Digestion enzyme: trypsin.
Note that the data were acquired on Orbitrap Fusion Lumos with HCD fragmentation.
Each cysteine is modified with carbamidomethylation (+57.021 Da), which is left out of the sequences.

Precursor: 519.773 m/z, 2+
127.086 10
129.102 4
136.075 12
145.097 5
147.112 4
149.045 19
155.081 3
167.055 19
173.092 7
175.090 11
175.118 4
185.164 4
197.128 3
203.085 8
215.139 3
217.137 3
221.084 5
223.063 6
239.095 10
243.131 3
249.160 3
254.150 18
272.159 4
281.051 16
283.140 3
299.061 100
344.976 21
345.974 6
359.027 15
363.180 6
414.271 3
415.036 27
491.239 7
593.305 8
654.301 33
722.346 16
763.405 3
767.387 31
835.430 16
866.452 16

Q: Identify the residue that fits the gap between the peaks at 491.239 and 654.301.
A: The residue matching the gap of 163.062 is tyrosine (Y), residue mass 163.063.

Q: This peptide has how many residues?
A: Number of residues: 9.

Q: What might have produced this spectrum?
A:
1. ATVLYQGMR	high, 99%

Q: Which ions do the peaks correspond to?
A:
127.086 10 n/a
129.102 4 n/a
136.075 12 Imm-Y
145.097 5 a2
147.112 4 n/a
149.045 19 n/a
155.081 3 b2-H2O
167.055 19 n/a
173.092 7 b2
175.090 11 n/a
175.118 4 y1
185.164 4 n/a
197.128 3 n/a
203.085 8 n/a
215.139 3 n/a
217.137 3 n/a
221.084 5 n/a
223.063 6 n/a
239.095 10 n/a
243.131 3 n/a
249.160 3 n/a
254.150 18 b3-H2O
272.159 4 b3
281.051 16 n/a
283.140 3 n/a
299.061 100 n/a
344.976 21 n/a
345.974 6 n/a
359.027 15 n/a
363.180 6 y3
414.271 3 n/a
415.036 27 n/a
491.239 7 y4
593.305 8 n/a
654.301 33 y5
722.346 16 n/a
763.405 3 n/a
767.387 31 y6
835.430 16 n/a
866.452 16 y7

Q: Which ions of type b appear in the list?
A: b2 and b3.

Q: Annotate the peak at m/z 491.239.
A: m/z 491.239, ion y4, the last 4 residues (QGMR), charge 1+.